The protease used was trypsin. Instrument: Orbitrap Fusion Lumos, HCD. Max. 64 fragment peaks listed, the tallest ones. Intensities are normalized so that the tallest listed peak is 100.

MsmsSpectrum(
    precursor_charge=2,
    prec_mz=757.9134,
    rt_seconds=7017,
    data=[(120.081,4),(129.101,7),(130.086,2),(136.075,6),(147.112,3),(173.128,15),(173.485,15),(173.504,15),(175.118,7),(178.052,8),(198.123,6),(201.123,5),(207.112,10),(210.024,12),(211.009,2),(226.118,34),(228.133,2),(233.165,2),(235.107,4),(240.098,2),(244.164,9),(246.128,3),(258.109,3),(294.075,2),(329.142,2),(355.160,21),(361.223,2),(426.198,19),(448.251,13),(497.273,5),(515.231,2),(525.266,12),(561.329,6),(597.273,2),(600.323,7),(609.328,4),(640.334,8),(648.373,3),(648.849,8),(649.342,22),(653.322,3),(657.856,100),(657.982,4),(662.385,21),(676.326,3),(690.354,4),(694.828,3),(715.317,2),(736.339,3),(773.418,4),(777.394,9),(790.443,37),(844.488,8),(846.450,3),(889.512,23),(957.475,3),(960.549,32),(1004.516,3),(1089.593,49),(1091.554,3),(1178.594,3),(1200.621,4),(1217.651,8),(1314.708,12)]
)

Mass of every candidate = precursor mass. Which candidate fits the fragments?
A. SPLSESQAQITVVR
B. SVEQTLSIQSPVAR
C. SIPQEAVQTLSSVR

SIPQEAVQTLSSVR, option C.

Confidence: firm
Marked peaks: 173.128 a2; 175.118 y1; 198.123 int PQ-CO; 201.123 b2; 226.118 int PQ; 228.133 int VQ; 240.098 int QE-H2O; 258.109 int QE; 355.160 int PQE; 361.223 y3; 426.198 int PQEA; 448.251 y4; 525.266 int PQEAV; 600.323 y11-H2O^2; 609.328 y11^2; 648.849 y12-H2O^2; 649.342 y12-NH3^2; 653.322 int PQEAVQ; 657.856 y12^2; 662.385 y6; 773.418 y7-NH3; 790.443 y7; 889.512 y8; 960.549 y9; 1089.593 y10; 1200.621 y11-NH3; 1217.651 y11; 1314.708 y12
Likely co-fragmented peptide: SFTSSC(+57.02)PVSAFVPK/2 at m/z 757.37, with 147.112 y1; 235.107 b2; 244.164 y2; 648.373 y6; 844.488 y8; 1091.554 y10; 1178.594 y11